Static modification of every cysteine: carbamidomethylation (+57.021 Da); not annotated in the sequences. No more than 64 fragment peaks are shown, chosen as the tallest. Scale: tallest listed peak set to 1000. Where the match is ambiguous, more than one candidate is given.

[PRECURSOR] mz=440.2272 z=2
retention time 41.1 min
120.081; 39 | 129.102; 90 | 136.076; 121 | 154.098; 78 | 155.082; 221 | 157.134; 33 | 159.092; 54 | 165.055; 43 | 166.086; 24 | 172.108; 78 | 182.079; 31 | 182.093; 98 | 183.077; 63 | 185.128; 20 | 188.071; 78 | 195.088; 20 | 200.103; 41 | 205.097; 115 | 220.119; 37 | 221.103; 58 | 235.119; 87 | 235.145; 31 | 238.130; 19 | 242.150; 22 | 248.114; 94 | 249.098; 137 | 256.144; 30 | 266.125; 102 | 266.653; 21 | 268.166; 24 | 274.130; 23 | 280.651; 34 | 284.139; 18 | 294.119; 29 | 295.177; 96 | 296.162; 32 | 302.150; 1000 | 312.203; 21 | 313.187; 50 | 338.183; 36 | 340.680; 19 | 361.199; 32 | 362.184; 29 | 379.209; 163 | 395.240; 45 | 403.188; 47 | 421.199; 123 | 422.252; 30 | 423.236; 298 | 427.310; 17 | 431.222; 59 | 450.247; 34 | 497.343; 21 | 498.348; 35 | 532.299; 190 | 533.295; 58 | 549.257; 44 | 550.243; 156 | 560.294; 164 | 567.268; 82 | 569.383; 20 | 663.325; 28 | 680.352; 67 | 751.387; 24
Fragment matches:
m/z 157.134: int AL-CO
m/z 159.092: immonium W
m/z 172.108: a2+
m/z 182.093: b2-H2O+
m/z 183.077: b2-NH3+
m/z 185.128: int AL
m/z 200.103: b2+
m/z 205.097: y1+
m/z 235.119: int HP
m/z 238.130: int QH-CO
m/z 242.150: int LQ
m/z 266.125: int QH
m/z 280.651: b5-H2O++
m/z 284.139: y4++
m/z 295.177: b3-H2O+
m/z 296.162: b3-NH3+
m/z 302.150: y2+
m/z 313.187: b3+
m/z 338.183: b6++
m/z 340.680: y5++
m/z 379.209: int LQH
m/z 421.199: y3-H2O+
m/z 423.236: b4-H2O+
m/z 431.222: precursor-H2O++
m/z 450.247: int ALQH
m/z 549.257: y4-H2O+
m/z 550.243: y4-NH3+
m/z 560.294: b5-H2O+
m/z 567.268: y4+
m/z 663.325: y5-NH3+
m/z 680.352: y5+
m/z 751.387: y6+
Proposed peptide: QALQHPW, 99%
Error: -0.0 ppm
Cleavages seen: 5 of 6
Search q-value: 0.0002
Observed mass: 878.440 Da
Residues whose order the peaks leave open: Q4-H5

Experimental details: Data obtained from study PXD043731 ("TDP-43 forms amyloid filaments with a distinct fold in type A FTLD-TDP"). The sample was prepared from Homo sapiens. Protease for the digest: chymotrypsin. For these measurements the instrument was Orbitrap Eclipse and fragmentation was done by HCD.